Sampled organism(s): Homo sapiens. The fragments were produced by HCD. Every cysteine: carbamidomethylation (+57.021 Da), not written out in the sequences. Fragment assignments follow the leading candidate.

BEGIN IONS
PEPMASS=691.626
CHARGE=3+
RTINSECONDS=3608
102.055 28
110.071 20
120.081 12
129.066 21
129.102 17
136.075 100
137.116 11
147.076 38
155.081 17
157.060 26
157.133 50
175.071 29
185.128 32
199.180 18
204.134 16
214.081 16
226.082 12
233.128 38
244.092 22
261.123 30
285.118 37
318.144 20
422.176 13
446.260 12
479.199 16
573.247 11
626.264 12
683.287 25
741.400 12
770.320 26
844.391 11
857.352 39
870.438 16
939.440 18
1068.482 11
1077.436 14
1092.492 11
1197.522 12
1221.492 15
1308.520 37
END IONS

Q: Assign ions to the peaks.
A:
285.12	y2 +HE
422.18	y3 +H
479.20	y4 +G
626.26	y5 +F
683.29	y6 +G
770.32	y7 +S
857.35	y8 +S
1077.44	y10 +GY
1221.49	y12 +GS
1308.52	y13 +S
175.07	b2 +SS
157.06	b2-H2O
244.09	b3-H2O
147.08	a2
155.08	int(GP)
233.13	int(PY-CO)
261.12	int(PY)
318.14	int(GPY)
102.06	imm(E)
110.07	imm(H)
120.08	imm(F)
136.08	imm(Y)

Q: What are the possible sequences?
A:
1. SSSSGPYVSGSGYSSGFGHHE	0.99

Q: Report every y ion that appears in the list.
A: y2, y3, y4, y5, y6, y7, y8, y10, y12 and y13.